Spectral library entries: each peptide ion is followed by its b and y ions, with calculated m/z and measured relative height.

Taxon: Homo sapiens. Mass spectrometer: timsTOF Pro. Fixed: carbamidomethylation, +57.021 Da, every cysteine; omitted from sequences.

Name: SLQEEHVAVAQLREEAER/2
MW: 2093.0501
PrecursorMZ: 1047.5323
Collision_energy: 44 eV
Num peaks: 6
504.241 35 y4
587.267 68 b5
724.326 100 b6
823.394 94 b7
894.432 40 b8
1271.670 40 y11

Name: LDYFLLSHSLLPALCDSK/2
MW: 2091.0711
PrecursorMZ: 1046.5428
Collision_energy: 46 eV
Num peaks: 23
229.118 11 b2
234.145 18 y2
349.172 16 y3
392.182 26 b3
509.202 61 y4
539.250 51 b4
622.286 27 y5
652.334 55 b5
693.324 13 y6
765.418 24 b6
790.376 100 y7
852.450 12 b7
903.460 31 y8
989.509 16 b8
1016.544 4 y9
1076.541 11 b9
1103.577 17 y10
1189.625 12 b10
1240.635 17 y11
1302.709 24 b11
1327.667 4 y12
1440.752 4 y13
1470.799 5 b13

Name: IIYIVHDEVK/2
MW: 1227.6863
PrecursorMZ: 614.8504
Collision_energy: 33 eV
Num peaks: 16
227.175 11 b2
246.181 17 y2
375.224 18 y3
390.239 49 b3
490.251 35 y4
503.323 4 b4
602.391 5 b5
627.310 100 y5
726.378 68 y6
739.450 11 b6
839.462 35 y7
854.477 27 b7
983.520 13 b8
1002.525 41 y8
1082.588 13 b9
1115.609 9 y9

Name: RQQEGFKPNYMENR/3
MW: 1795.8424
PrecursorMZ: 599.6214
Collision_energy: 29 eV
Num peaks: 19
289.162 21 y2
413.226 48 b3
418.204 53 y3
437.730 45 b7^2
462.206 94 y7^2
486.257 38 b8^2
526.253 74 y8^2
542.268 65 b4
543.278 46 b9^2
549.245 62 y4
599.290 55 b5
599.787 65 y9^2
628.298 26 y10^2
690.330 30 b11^2
712.308 59 y5
746.358 100 b6
826.351 75 y6
874.453 26 b7
923.404 48 y7

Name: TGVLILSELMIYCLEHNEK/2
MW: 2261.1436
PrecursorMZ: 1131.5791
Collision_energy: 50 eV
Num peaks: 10
258.145 68 b3
276.155 52 y2
390.198 44 y3
484.313 63 b5
527.257 100 y4
597.397 90 b6
656.300 87 y5
813.472 34 b8
1092.478 68 y8
1336.602 16 y10